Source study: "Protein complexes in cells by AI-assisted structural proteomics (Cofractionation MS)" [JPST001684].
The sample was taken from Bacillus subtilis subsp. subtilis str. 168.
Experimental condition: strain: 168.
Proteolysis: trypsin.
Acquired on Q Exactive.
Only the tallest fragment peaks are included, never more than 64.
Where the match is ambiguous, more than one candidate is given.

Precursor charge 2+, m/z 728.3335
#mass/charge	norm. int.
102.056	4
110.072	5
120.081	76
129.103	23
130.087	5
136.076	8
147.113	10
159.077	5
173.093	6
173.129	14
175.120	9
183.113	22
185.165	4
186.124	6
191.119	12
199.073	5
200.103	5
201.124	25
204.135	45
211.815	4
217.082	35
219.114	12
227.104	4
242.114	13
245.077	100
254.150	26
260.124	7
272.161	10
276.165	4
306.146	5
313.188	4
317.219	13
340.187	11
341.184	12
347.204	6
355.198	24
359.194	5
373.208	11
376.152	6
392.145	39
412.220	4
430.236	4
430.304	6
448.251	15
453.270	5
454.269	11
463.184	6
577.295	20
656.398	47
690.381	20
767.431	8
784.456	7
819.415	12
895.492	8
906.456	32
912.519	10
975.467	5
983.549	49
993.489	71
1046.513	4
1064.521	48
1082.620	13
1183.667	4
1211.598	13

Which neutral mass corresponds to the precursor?
1454.652 Da, which is the difference m/z − 1.00728 multiplied by 2.

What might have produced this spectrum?
DEFASSEIETATR
Confidence: secure

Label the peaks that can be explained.
imm. E: 102.06
imm. F: 120.08
internal-AS: 159.08
internal-TA: 173.09
y1: 175.12
internal-FA-CO: 191.12
a2: 217.08
internal-FA: 219.11
b2: 245.08
y2: 276.17
internal-FAS: 306.15
y3: 347.20
b3: 392.15
y4-H2O: 430.24
y4: 448.25
b4: 463.18
y5: 577.30
y6: 690.38
y7: 819.42
y8: 906.46
y9-H2O: 975.47
y9: 993.49
y10-H2O: 1046.51
y10: 1064.52
y11: 1211.60

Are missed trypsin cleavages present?
Missed cleavages: none.